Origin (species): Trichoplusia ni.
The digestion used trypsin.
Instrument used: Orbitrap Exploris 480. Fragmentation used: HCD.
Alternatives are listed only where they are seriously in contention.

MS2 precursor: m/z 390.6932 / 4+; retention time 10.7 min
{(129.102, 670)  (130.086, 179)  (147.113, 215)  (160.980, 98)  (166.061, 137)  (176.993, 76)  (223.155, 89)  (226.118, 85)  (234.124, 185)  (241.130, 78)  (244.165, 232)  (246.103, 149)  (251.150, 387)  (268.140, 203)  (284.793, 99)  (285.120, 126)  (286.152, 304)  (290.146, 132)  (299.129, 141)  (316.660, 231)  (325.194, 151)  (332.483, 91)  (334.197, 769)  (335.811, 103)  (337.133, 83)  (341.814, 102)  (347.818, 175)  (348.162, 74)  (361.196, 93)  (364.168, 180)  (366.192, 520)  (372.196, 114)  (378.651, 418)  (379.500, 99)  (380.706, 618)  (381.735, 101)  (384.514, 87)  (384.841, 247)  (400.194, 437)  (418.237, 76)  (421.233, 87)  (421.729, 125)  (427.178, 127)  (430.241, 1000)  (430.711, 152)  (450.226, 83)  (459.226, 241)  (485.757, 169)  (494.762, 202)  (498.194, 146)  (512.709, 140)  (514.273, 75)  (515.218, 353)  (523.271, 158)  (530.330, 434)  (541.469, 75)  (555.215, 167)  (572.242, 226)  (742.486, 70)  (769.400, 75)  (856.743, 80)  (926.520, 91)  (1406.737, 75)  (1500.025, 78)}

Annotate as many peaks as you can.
{"147.113": "y1 +K", "418.237": "y3 +DR", "380.706": "y6(2+) +ARD", "430.241": "y7(2+) +V", "494.762": "y8(2+) +E", "523.271": "y9(2+) +G", "286.152": "b2 +RE", "400.194": "b3 +N", "515.218": "b4 +D", "572.242": "b5 +G", "129.102": "y1-18", "130.086": "y1-17", "421.233": "y7-18(2+)", "421.729": "y7-17(2+)", "485.757": "y8-18(2+)", "268.140": "b2-18", "498.194": "b4-17", "555.215": "b5-17", "372.196": "a3"}

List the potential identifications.
RENDGEVARDDRK
Confidence: high, 99%

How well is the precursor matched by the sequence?
Taking 390.6935 as the calculated m/z, the error equals -0.7 ppm.

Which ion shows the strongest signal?
Peak m/z 430.241 -> y7(2+): the last 7 residues (VARDDRK), charge 2+.

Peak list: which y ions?
y1, y3, y6, y7, y8 and y9.

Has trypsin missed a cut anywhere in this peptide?
The missed-cleavage count is 3, with no cut after R1, R9 and R12.